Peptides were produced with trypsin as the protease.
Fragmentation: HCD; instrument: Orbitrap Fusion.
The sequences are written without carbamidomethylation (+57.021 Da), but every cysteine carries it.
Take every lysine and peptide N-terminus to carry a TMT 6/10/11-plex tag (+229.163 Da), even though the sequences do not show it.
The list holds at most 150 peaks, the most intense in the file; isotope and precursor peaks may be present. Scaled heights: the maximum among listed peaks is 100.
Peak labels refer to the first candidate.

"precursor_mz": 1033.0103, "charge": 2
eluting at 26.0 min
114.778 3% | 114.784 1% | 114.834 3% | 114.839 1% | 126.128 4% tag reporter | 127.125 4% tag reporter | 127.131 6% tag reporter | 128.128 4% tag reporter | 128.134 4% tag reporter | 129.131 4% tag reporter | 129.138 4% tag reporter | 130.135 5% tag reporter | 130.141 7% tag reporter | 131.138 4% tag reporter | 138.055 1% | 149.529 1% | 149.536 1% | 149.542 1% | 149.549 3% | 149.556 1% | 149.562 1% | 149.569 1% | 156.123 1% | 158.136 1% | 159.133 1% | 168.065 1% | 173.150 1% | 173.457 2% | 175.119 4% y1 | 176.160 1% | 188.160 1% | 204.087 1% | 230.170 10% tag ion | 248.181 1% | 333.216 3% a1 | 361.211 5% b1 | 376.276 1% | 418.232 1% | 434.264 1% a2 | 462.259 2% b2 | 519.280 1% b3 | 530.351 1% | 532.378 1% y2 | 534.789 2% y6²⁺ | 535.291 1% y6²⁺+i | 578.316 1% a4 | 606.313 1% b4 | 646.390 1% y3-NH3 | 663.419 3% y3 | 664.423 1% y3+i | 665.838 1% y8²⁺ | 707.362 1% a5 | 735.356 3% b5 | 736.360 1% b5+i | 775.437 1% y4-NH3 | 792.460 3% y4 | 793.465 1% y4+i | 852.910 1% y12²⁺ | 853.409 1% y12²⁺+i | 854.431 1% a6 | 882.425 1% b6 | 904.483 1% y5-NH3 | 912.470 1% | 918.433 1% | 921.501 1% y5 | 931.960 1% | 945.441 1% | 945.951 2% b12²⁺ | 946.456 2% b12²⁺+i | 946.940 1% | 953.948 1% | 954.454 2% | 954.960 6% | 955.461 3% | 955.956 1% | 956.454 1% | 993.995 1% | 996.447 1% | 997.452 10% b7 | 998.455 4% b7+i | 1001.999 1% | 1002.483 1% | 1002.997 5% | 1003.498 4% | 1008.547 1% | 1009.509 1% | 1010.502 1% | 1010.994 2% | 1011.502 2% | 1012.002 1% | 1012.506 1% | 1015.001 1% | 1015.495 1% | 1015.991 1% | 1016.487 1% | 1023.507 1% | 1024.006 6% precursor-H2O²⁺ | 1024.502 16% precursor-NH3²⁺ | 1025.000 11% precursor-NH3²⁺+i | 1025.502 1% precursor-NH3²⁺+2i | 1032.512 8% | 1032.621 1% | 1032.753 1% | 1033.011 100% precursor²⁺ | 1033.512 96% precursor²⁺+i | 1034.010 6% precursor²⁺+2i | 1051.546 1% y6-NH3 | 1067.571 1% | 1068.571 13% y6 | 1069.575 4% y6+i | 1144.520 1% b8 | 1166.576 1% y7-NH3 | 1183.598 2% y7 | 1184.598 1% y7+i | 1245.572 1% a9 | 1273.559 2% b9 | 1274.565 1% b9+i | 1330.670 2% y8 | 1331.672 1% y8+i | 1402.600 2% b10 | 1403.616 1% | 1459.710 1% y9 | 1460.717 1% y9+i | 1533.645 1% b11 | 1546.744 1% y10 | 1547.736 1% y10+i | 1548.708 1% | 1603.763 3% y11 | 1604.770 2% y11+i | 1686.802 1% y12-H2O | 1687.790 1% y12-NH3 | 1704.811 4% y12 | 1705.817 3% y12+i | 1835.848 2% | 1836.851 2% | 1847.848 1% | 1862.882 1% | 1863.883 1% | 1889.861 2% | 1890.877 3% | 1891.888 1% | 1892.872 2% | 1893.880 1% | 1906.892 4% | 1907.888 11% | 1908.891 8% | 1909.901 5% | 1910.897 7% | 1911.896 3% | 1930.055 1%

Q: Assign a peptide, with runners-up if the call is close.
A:
* MTGSEFDFEEMKR (prob. 99%)

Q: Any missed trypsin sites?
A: Cleavage did not occur after K12; the total is 1.

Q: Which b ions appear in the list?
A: b1, b2, b3, b4, b5, b6, b7, b8, b9, b10, b11 and b12.

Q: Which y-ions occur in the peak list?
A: y1, y2, y3, y4, y5, y6, y7, y8, y9, y10, y11 and y12.

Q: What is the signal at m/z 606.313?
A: At m/z 606.313 the ion is b4, which denotes the first 4 residues (MTGS), charge 1+.